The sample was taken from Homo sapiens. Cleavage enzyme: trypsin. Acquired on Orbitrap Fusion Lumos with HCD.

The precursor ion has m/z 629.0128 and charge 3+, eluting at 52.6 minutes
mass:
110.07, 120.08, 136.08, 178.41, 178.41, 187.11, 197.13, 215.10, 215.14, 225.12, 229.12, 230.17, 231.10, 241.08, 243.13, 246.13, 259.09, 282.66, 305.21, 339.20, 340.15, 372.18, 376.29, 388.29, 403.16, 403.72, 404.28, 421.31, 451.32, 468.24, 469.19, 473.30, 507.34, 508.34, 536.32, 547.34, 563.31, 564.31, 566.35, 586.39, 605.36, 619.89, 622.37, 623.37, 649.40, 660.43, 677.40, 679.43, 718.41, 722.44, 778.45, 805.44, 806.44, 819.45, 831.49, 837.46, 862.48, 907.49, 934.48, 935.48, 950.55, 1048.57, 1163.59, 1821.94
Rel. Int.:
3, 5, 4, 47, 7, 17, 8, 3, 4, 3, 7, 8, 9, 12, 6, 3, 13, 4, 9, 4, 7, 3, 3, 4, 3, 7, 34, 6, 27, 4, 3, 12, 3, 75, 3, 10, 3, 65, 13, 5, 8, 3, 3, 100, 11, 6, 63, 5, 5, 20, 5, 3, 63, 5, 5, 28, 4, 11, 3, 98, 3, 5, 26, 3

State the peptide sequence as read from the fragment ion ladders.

The precursor has m/z 629.0128 and charge 3+, which gives a neutral mass of 1884.017 Da.

Reading the y ions from the C-terminus, with water plus a proton (19.018) as the start:
y1 451.32: +432.30 = K(+304.21)
y2 508.34: +57.02 = G
y3 623.37: +115.03 = D
y4 722.44: +99.07 = V
y5 837.46: +115.02 = D
y6 950.55: +113.09 = L/I
Final y -> MH+: 934.47 = a stretch of undetermined residues

Here is the b series, read from the N-terminus and starting from a proton (1.007):
b1 404.28: +403.27 = V with the terminal +304.21
b2 564.31: +160.03 = C(+57.02)
b3 677.40: +113.09 = L/I
b4 806.44: +129.04 = E
b5 935.48: +129.04 = E
b6 1048.57: +113.09 = L/I
b7 1163.59: +115.02 = D

The peptide comes out as (tmtpro)-VC(cam)IEEIDVDGK(tmtpro), calculated mass 1884.016 Da. Note that the steps do not separate L from I.

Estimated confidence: very strong
Matched peaks:
451.32 → y1
508.34 → y2
623.37 → y3
722.44 → y4
837.46 → y5
950.55 → y6
404.28 → b1
564.31 → b2
677.40 → b3
806.44 → b4
935.48 → b5
1048.57 → b6
1163.59 → b7
605.36 → y3-18
819.45 → y5-18
376.29 → a1
536.32 → a2
649.40 → a3
778.45 → a4
907.49 → a5
187.11 → DV-28 internal
215.10 → DV internal
215.14 → IE-28 internal
225.12 → IE-18 internal
229.12 → ID internal
231.10 → EE-28 internal
241.08 → EE-18 internal
243.13 → IE internal
259.09 → EE internal
372.18 → IEE internal
403.16 → C(cam)IE internal
305.21 → intact tag